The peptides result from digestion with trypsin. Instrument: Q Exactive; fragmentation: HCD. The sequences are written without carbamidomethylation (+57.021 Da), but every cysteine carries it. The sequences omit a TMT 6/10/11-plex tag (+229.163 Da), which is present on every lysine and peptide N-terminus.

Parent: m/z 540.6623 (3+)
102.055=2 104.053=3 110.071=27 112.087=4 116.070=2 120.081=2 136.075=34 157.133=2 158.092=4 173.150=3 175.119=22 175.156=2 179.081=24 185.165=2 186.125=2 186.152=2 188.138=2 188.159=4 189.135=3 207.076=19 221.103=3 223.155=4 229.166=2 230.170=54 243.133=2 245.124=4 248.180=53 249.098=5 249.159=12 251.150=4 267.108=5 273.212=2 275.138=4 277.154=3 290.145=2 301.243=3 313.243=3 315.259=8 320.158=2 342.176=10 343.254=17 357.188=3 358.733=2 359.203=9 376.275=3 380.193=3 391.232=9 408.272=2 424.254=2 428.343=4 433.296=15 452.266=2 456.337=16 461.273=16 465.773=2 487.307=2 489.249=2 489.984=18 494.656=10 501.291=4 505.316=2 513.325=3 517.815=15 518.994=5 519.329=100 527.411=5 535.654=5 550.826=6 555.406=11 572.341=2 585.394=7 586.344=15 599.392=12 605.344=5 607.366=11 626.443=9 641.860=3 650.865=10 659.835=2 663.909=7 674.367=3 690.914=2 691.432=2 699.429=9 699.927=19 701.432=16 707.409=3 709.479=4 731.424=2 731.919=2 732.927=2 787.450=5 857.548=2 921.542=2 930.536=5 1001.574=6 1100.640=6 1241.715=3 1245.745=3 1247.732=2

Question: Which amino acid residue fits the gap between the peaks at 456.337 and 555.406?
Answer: That is a gap of 99.069, so it matches valine (V) (residue mass 99.068).

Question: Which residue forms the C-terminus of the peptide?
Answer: Arginine, written R.

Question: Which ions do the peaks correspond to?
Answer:
m/z 175.119: y(1)
m/z 359.203: y(3)
m/z 358.733: y(4)++
m/z 424.254: y(5)++
m/z 343.254: b(1)
m/z 456.337: b(2)
m/z 555.406: b(3)
m/z 626.443: b(4)
m/z 158.092: y(1)-NH3
m/z 245.124: y(2)-NH3
m/z 342.176: y(3)-NH3
m/z 699.429: y(4)-NH3
m/z 930.536: y(6)-CH4SO
m/z 1001.574: y(7)-CH4SO
m/z 1100.640: y(8)-CH4SO
m/z 709.479: b(5)-CH4SO
m/z 315.259: a(1)
m/z 428.343: a(2)
m/z 527.411: a(3)
m/z 519.329: precursor-CH4SO+++
m/z 104.053: imm M
m/z 112.087: imm R-NH3
m/z 230.170: cleaved tag

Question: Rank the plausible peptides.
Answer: LIVAM(+15.99)MKPSR 0.90 or LIVAMM(+15.99)KPSR 0.05
Localization is not certain.